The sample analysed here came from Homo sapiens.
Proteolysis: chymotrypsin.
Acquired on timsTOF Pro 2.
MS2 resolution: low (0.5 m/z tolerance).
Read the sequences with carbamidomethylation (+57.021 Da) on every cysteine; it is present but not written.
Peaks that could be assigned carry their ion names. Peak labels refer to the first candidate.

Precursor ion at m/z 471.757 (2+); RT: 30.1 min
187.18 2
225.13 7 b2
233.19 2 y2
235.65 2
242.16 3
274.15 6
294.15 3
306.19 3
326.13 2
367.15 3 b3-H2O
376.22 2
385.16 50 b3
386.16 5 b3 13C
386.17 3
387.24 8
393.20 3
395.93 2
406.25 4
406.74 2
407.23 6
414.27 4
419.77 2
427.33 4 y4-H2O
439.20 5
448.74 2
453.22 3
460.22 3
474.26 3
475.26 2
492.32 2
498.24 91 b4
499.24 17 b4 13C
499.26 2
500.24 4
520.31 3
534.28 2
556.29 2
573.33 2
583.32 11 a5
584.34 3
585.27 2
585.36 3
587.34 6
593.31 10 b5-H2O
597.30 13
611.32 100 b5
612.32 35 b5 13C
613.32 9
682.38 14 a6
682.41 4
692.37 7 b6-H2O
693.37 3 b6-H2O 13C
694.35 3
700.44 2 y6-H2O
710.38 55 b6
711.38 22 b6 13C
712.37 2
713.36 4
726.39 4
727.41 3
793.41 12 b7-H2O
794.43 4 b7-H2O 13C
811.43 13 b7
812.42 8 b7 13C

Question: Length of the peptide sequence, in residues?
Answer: Residue count: 8.

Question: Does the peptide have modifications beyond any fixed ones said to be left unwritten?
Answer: None to report.

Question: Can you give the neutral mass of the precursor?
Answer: 941.499 Da, found by subtracting 1.00728 from the m/z and multiplying the difference by 2.

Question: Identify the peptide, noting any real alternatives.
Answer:
- SHCLLVTL (prob. 99%)

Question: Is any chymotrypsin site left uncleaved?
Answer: 2 found, after L4 and L5.

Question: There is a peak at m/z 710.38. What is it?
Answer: The ion observed at m/z 710.38 is b6. It represents the first 6 residues (SHCLLV), charge 1+.

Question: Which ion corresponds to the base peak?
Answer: Peak m/z 611.32 -> b5: the first 5 residues (SHCLL), charge 1+.